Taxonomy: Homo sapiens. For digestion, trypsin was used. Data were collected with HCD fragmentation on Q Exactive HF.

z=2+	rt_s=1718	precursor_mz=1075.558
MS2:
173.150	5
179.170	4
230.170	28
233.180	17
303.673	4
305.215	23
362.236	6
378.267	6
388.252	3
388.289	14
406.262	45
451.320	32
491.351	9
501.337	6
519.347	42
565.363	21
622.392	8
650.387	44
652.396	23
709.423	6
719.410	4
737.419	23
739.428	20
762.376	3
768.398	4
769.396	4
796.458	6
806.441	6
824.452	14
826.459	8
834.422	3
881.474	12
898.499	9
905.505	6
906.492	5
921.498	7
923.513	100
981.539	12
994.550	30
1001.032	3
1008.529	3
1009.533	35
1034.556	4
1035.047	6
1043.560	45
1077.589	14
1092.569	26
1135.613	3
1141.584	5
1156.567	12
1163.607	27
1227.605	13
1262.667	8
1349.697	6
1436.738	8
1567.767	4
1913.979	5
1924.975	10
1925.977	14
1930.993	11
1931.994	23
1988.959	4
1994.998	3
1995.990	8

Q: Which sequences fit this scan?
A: (+304.21)-TLMSSGQM(+15.99)APSSSNK(+304.21), probability 99%

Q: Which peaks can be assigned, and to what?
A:
451.32  y1 +K(+304.21)
565.36  y2 +N
652.40  y3 +S
739.43  y4 +S
826.46  y5 +S
923.51  y6 +P
994.55  y7 +A
1141.58  y8 +M(+15.99)
406.26  b1 +(+304.21)-T
519.35  b2 +L
650.39  b3 +M
737.42  b4 +S
824.45  b5 +S
881.47  b6 +G
1009.53  b7 +Q
1156.57  b8 +M(+15.99)
1227.61  b9 +A
905.51  y6-H2O
906.49  y6-NH3
1077.59  y8-CH4SO
1262.67  y10-CH4SO
1349.70  y11-CH4SO
1436.74  y12-CH4SO
1567.77  y13-CH4SO
501.34  b2-H2O
719.41  b4-H2O
806.44  b5-H2O
1092.57  b8-CH4SO
1163.61  b9-CH4SO
378.27  a1
491.35  a2
622.39  a3
709.42  a4
796.46  a5
981.54  a7
1043.56  parent-CH4SO^2
305.22  tag ion

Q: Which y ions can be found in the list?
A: y1, y2, y3, y4, y5, y6, y7 and y8.